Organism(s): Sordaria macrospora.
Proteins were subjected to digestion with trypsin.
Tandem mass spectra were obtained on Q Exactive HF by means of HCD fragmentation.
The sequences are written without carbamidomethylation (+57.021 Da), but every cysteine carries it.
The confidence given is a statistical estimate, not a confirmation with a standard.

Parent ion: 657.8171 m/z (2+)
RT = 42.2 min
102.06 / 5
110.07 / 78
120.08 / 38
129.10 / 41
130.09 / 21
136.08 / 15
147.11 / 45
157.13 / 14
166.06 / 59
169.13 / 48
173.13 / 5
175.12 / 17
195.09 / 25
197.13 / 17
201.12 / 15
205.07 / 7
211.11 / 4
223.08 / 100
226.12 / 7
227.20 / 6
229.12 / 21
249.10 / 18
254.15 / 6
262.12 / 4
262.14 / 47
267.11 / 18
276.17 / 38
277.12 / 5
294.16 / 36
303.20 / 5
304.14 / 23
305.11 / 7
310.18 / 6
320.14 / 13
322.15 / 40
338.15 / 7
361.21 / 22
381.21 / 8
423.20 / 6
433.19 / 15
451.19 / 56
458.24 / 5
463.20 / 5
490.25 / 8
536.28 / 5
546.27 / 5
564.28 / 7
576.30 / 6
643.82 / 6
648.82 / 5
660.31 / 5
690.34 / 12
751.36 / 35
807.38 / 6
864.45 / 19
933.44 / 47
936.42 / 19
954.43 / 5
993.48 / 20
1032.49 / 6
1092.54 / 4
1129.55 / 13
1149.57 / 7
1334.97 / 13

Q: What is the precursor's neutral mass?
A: 1313.620 Da, i.e. (m/z − 1.00728) × 2.

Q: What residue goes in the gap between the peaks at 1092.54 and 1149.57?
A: The peaks are 57.03 apart, matching glycine (G) with residue mass 57.02.

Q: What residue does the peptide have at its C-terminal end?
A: Residue: lysine (K).

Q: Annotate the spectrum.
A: 147.11 y1, 262.14 y2, 361.21 y3, 490.25 y4, 751.36 y7, 864.45 y8, 993.48 y9, 1092.54 y10, 1149.57 y11, 166.06 b1, 223.08 b2, 322.15 b3, 451.19 b4, 564.28 b5, 954.43 b9, 129.10 y1-H2O, 130.09 y1-NH3, 205.07 b2-H2O, 304.14 b3-H2O, 433.19 b4-H2O, 546.27 b5-H2O, 660.31 b7-H2O, 807.38 b8-H2O, 936.42 b9-H2O, 195.09 a2, 294.16 a3, 423.20 a4, 536.28 a5, 648.82 p-H2O^2, 201.12 internal-VE-CO, 211.11 internal-VE-H2O, 229.12 internal-VE, 277.12 internal-FE, 102.06 immonium E, 110.07 immonium H, 120.08 immonium F

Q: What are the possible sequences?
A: (fo)-HGVEIGGFEVDK - 0.90